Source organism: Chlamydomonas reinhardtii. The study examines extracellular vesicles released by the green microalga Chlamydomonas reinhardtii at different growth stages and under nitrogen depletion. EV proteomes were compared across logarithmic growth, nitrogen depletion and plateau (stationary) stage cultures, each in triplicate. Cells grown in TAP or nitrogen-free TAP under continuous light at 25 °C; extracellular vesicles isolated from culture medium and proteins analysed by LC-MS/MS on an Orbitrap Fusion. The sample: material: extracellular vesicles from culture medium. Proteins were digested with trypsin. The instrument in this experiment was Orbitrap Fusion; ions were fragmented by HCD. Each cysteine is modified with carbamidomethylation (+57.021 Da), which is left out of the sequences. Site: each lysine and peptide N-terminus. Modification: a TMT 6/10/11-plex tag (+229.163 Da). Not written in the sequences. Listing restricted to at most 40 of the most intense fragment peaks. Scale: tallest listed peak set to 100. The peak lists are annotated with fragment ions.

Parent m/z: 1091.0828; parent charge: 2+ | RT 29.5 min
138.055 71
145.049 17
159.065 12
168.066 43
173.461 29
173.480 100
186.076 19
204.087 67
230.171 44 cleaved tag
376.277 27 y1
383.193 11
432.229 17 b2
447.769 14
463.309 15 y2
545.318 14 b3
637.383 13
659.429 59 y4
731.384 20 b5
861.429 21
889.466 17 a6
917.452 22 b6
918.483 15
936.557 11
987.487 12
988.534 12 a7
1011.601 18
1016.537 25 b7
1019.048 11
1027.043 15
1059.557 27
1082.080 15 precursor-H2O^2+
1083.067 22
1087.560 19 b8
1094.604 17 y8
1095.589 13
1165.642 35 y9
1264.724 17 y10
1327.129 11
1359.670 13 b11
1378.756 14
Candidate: N[+0.9840]SIEGWVASANYPVSK [high, 98%]
PTMs: deamidation on N1 | Monoisotopic mass: 2180.1519 Da | Bond coverage: 10 of 15 | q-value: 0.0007 | Species: Chlamydomonas reinhardtii | Neutral mass: 2180.151 Da | Stretches of unproven order: N1-S2, E4-G5, S9-N11, P13-V14